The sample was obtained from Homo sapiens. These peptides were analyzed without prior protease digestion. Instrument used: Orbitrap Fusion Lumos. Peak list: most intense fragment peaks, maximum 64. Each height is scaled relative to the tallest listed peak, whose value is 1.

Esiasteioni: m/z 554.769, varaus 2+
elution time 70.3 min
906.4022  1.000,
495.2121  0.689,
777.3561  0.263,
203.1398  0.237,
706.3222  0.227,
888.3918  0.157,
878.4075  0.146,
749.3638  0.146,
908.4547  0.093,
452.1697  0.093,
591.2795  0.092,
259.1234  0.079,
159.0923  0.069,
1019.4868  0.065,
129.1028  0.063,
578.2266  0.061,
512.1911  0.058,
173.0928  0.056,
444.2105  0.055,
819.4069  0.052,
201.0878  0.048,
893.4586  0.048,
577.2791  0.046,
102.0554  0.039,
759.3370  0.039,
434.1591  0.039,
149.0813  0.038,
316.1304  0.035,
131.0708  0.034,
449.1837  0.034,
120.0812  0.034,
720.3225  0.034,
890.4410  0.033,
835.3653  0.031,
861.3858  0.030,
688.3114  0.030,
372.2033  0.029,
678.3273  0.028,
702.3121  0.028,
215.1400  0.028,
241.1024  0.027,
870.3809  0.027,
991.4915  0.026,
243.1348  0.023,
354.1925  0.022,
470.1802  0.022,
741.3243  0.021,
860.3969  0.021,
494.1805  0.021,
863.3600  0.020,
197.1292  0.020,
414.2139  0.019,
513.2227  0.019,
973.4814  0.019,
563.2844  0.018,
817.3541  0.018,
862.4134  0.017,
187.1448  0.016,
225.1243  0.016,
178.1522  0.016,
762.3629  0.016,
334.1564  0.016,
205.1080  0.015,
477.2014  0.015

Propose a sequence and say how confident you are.
AEKDFWELA
Confidence: 0.99

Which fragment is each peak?
102.0554 Imm-E
120.0812 Imm-F
159.0923 Imm-W
173.0928 a2
201.0878 b2
203.1398 y2
215.1400 int. EL-CO
225.1243 int. EL-H2O
243.1348 int. EL
316.1304 int. WE
334.1564 int. FW
444.2105 b4
449.1837 int. DFW
563.2844 a5
577.2791 int. KDFW
578.2266 int. DFWE
591.2795 b5
749.3638 a6
777.3561 b6
878.4075 a7
888.3918 b7-H2O
890.4410 y7-H2O
906.4022 b7
908.4547 y7
991.4915 a8
1019.4868 b8